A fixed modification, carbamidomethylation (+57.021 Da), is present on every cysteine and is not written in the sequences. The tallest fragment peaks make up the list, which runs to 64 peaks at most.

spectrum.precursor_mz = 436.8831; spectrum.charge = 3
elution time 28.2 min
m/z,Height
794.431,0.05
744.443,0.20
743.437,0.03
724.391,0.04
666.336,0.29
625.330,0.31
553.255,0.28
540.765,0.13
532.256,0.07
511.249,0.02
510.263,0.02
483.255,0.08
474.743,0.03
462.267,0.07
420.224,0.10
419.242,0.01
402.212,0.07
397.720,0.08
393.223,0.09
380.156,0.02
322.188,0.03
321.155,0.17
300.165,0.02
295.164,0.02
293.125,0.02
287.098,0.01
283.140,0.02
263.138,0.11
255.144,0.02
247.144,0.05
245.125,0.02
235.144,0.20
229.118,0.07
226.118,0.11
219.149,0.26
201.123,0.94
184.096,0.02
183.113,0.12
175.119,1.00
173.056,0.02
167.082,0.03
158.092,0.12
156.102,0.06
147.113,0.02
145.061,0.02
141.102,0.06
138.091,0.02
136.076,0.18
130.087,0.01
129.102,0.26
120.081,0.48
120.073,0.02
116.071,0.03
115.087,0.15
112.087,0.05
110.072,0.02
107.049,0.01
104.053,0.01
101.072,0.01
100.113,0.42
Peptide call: DLDGNKLCAFR [very high]
Modified residues: only the fixed ones
Formula: C55H89N17O18S
Calculated mass: 1307.6292 Da
Explained intensity: 54%
Bond coverage: 8 of 10
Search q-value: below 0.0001
Precursor neutral mass: 1307.627 Da
Ions assigned:
  175.119 y1 +R
  322.188 y2 +F
  393.223 y3 +A
  553.255 y4 +C
  666.336 y5 +L
  794.431 y6 +K
  397.720 y6++
  483.255 y8++ +GN
  540.765 y9++ +D
  229.118 b2 +DL
  158.092 y1-NH3
  474.743 y8-NH3++
  532.256 y9-NH3++
  201.123 a2
  145.061 internal DG-CO
  173.056 internal DG
  287.098 internal DGN
  300.165 internal GNK
  112.087 immonium R-NH3
  120.081 immonium F

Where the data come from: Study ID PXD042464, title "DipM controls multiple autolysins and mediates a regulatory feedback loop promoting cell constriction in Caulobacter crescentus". In terms of species, the sample is from Caulobacter vibrioides. Sample conditions: strain: NA1000 derivative; material: cells; extract: anti-FLAG co-immunoprecipitation after formaldehyde crosslinking. Peptides were generated by digestion with trypsin. Acquisition: HCD on Q Exactive Plus.